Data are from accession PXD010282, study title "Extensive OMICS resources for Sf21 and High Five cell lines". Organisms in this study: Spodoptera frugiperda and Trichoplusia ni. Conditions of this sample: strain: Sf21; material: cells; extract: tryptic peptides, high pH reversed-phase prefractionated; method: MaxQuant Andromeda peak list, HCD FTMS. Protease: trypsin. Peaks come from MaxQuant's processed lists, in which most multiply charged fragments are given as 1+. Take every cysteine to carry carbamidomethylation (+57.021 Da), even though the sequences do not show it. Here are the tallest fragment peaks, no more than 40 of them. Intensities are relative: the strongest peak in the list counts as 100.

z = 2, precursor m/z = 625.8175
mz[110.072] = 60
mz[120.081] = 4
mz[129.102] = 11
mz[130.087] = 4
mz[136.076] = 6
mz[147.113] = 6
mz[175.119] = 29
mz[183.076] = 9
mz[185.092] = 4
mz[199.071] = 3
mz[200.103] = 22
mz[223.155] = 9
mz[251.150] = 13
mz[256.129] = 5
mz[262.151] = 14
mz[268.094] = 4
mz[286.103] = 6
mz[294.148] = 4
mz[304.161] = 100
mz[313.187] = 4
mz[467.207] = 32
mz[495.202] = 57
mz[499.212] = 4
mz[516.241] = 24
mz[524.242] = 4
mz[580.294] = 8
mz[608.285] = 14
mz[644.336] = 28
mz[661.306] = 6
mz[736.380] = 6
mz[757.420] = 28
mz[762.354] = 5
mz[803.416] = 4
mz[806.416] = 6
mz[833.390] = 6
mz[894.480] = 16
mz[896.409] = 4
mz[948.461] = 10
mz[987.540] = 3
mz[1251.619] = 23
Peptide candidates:
  AQLATLETEM[Oxidation]K: 0.90
Calculated mass: 1249.6224 Da; Bond coverage: 5 of 10; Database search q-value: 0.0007; Neutral mass: 1249.620 Da; Stretches of unproven order: A1-Q2, A4-E7, T8-E9
Fragment annotation: 129.102 (y1-H2O) | 130.087 (y1-NH3) | 147.113 (y1) | 183.076 (b2-NH3) | 200.103 (b2) | 294.148 (y2) | 313.187 (b3) | 524.242 (y4) | 803.416 (y7-CH4SO) | 987.540 (y9-CH4SO)